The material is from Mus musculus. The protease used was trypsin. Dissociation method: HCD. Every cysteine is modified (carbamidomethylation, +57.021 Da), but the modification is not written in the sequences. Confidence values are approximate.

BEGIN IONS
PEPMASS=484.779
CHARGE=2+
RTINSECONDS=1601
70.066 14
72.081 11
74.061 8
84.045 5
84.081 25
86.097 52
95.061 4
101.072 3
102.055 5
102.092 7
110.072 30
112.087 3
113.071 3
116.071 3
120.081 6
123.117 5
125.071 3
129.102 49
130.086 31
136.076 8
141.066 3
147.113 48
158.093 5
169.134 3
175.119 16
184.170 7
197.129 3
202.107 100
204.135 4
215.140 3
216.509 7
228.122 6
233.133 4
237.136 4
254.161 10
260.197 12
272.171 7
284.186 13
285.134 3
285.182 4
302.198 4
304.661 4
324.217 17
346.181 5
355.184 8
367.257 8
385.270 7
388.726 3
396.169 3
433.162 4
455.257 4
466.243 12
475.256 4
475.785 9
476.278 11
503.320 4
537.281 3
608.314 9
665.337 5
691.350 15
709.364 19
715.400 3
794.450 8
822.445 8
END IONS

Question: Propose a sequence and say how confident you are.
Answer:
1. PRPDAATIK (99%)

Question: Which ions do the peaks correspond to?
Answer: 70.066 [immonium P] | 74.061 [immonium T] | 84.081 [immonium K-NH3] | 86.097 [immonium L/I] | 112.087 [immonium R-NH3] | 129.102 [y1-H2O] | 130.086 [y1-NH3] | 147.113 [y1] | 237.136 [b2-NH3] | 254.161 [b2] | 260.197 [y2] | 304.661 [b6++] | 346.181 [b7-H2O++] | 355.184 [b7++] | 466.243 [b4] | 503.320 [y5] | 537.281 [b5] | 608.314 [b6] | 691.350 [b7-H2O] | 709.364 [b7] | 715.400 [y7] | 794.450 [a8] | 822.445 [b8]

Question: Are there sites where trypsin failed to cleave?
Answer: Count: 0.

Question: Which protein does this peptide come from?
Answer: Tripeptidyl-peptidase 2 (Tpp2, Q64514), residues 1115 to 1123.

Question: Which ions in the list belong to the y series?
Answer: y1, y2, y5 and y7.

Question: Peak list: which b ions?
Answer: b2, b4, b5, b6, b7 and b8.